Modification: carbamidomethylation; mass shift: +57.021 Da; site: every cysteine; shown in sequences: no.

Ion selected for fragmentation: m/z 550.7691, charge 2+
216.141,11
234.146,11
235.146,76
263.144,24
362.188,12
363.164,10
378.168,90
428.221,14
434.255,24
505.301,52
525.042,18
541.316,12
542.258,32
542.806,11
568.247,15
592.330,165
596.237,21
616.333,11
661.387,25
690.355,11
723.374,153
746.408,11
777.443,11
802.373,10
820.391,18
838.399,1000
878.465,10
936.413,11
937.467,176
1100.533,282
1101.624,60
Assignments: y2 234.146; a2 235.146; b2 263.144; y6++ 362.188; b3 378.168; y3 434.255; y4 505.301; precursor-NH3++ 542.258; a5 568.247; y5 592.330; b5 596.237; y6 723.374; y7-H2O 820.391; y7 838.399; b8-H2O 936.413; y8 937.467; precursor 1100.533
First choice: YVDMSAK[+72.0211]SK (0.75); alternatively another sequence or form (0.25)
Precursor neutral mass: 1099.524 Da

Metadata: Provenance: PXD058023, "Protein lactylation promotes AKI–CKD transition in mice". Sample source (organism): Mus musculus. Conditions of this sample: material: kidney. The digesting enzyme was trypsin. The spectra were recorded on timsTOF Pro. Fragments with a clear isotope pattern were recalculated as singly charged ions.